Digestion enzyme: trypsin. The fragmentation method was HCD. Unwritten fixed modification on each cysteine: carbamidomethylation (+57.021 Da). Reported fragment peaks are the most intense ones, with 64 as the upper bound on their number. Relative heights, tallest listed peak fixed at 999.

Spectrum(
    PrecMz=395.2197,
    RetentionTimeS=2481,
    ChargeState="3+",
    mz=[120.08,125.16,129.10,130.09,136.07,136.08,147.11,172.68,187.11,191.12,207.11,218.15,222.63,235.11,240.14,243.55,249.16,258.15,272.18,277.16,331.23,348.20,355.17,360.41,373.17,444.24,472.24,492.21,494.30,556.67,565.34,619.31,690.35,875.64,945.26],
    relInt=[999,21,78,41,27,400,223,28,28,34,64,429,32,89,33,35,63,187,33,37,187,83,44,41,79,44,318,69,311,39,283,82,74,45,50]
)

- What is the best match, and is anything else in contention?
  1. KEDVFAYLAK (confidence 0.99)

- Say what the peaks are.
  120.08	imm(F)
129.10	y1-H2O
130.09	y1-NH3
136.08	imm(Y)
147.11	y1
207.11	int AY-CO
218.15	y2
235.11	int AY
240.14	b2-H2O
249.16	int YL-CO
258.15	b2
277.16	int YL
331.23	y3
348.20	y6-NH3 2+
355.17	b3-H2O
373.17	b3
444.24	a4
472.24	b4
494.30	y4
565.34	y5
619.31	b5
690.35	b6

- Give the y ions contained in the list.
  y1, y2, y3, y4 and y5.

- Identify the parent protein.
  Mediator of RNA polymerase II transcription subunit 12-like protein (MED12L, Q86YW9), residues 139 to 148.

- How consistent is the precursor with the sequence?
  Computed m/z 395.2168, giving +7.4 ppm error.